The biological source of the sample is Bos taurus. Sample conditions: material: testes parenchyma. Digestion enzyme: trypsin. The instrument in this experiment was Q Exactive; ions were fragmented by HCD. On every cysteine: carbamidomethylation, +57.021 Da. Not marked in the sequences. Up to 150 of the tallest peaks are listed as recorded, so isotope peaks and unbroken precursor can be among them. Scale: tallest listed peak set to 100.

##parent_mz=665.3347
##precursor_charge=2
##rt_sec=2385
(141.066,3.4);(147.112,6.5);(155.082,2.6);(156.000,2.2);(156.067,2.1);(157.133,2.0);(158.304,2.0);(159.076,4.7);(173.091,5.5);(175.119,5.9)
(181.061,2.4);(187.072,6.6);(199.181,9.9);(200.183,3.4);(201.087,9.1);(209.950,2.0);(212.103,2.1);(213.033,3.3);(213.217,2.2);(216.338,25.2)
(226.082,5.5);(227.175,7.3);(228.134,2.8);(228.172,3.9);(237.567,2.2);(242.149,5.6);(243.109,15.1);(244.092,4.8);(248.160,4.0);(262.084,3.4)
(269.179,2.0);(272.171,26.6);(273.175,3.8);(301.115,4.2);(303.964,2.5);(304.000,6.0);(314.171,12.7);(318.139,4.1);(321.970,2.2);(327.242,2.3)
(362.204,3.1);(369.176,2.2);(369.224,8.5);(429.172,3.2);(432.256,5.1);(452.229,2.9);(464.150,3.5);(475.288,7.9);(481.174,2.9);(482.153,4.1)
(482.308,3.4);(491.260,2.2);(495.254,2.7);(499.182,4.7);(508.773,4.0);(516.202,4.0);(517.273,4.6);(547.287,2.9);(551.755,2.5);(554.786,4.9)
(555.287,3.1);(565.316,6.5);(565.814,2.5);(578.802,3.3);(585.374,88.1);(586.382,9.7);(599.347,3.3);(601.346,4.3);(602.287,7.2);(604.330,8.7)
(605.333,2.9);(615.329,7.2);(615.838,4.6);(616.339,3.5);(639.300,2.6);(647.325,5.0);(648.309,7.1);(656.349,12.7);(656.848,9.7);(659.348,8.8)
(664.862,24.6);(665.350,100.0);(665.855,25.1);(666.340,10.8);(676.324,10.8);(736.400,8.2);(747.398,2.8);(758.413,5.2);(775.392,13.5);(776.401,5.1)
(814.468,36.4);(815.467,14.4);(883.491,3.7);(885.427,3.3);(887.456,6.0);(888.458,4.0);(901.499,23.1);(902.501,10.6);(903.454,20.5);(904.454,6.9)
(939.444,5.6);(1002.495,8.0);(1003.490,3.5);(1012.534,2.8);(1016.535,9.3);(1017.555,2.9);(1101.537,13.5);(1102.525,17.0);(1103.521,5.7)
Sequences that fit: {"GENQSPIELNTK": "99%"}
Theoretical neutral mass: 1328.6572 Da
Precursor error: -1.8 ppm
Share of listed intensity explained: 17%
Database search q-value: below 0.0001
Organism: Bos taurus
Measured neutral mass: 1328.655 Da
Order not fixed by the main ion series: G1-E2, P6-I7
Fragment ions: 147.112 y1, 159.076 a2, 187.072 b2, 248.160 y2, 301.115 b3, 362.204 y3, 429.172 b4, 475.288 y4, 499.182 b5-17, 516.202 b5, 604.330 y5, 605.333 y5 iso1, 814.468 y7, 815.467 y7 iso1, 883.491 y8-18, 901.499 y8, 902.501 y8 iso1, 1012.534 y9-17